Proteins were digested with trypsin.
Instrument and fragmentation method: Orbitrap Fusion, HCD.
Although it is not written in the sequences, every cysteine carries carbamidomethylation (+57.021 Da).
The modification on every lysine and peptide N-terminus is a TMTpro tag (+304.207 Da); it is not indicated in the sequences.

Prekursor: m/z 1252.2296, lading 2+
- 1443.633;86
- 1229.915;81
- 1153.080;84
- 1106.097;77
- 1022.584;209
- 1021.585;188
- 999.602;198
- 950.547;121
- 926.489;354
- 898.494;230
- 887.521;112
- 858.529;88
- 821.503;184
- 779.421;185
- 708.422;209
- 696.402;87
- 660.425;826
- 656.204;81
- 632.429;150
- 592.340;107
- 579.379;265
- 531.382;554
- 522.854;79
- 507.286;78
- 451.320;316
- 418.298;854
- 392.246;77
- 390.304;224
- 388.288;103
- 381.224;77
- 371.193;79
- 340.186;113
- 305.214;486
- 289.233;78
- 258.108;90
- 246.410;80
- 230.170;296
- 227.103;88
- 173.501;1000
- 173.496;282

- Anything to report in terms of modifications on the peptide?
  None to report.

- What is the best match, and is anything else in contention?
  LLEPELLQEIAEIEQK
Certainty: 0.99

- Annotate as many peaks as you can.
  227.103 internal EP; 258.108 internal QE; 305.214 intact tag; 340.186 internal LEP; 371.193 internal LQE; 390.304 a1; 418.298 b1; 451.320 y1; 531.382 b2; 579.379 y2; 632.429 a3; 660.425 b3; 708.422 y3; 821.503 y4; 950.547 y5; 999.602 b6; 1021.585 y6; 1022.584 y6 13C

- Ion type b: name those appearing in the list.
  b1, b2, b3 and b6.